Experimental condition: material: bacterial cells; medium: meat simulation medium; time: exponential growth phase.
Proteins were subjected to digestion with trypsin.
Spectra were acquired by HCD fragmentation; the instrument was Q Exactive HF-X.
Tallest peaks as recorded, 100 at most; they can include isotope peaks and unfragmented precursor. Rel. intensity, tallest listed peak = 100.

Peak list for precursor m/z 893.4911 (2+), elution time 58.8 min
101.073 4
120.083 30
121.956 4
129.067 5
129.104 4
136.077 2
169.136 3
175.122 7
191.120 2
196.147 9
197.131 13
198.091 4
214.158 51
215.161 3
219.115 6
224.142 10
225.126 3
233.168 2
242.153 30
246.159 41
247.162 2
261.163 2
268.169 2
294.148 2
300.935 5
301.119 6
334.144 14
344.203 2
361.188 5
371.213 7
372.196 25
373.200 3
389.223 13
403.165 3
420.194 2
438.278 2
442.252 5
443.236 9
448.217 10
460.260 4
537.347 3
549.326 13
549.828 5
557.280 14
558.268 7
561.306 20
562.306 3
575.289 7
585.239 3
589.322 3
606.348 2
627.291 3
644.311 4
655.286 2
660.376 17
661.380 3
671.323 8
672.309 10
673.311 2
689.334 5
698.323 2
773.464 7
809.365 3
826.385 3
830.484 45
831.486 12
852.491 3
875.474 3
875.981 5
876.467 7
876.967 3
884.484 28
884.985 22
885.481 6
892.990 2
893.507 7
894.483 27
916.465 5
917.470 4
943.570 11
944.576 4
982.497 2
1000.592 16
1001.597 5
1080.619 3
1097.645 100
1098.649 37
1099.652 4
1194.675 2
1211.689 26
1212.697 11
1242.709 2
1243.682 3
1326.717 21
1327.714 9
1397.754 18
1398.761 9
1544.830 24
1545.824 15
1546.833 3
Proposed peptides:
  QIFADNPGLGLVLSDAR [secure]
Chemical formula: C79H128N22O25; Calculated monoisotopic mass: 1784.9421 Da; Protein: ATP synthase subunit delta (atpH, A0AAW9K4M0); Taxon: Carnobacterium maltaromaticum; Precursor neutral mass: 1784.968 Da
Fragment assignments: y11+ 1097.645, a2+ 214.158, y8+ 830.484, y2+ 246.159, y11+ iso1 1098.649, Imm-F 120.083, b2+ 242.153, precursor-H2O++ 884.484, y12+ 1211.689, b3-NH3+ 372.196, y15+ 1544.830, precursor-H2O++ iso1 884.985, y13+ 1326.717, y5+ 561.306, y14+ 1397.754, y6+ 660.376, y10+ 1000.592, y15+ iso1 1545.824, internal FAD 334.144, b5-H2O+ 557.280, b3+ 389.223, y11++ 549.326, y8+ iso1 831.486, y9+ 943.570, y12+ iso1 1212.697, b2-H2O+ 224.142, y4+ 448.217, b6-NH3+ 672.309, y13+ iso1 1327.714, b4-NH3+ 443.236, y14+ iso1 1398.761, b6-H2O+ 671.323, b3-H2O+ 371.213, y1+ 175.122, b5+ 575.289, b5-NH3+ 558.268, y7+ 773.464, internal FA 219.115, precursor-H2O++ iso2 885.481, internal ADN 301.119, y11++ iso1 549.828, y10+ iso1 1001.597, b4-H2O+ 442.252, y3+ 361.188, b6+ 689.334, y11+ iso2 1099.652, a1+ 101.073, y9+ iso1 944.576, b4+ 460.260, y6+ iso1 661.380, b2-NH3+ 225.126, a2+ iso1 215.161, y5+ iso1 562.306, b3-NH3+ iso1 373.200, internal PGLGLV 537.347, y11-NH3+ 1080.619, b8-NH3+ 826.385, y15+ iso2 1546.833, y2+ iso1 247.162, internal IF 261.163, internal PGLGL 438.278, internal PGL 268.169, internal FA-CO 191.120, internal IF-CO 233.168, y12++ 606.348, b6-NH3+ iso1 673.311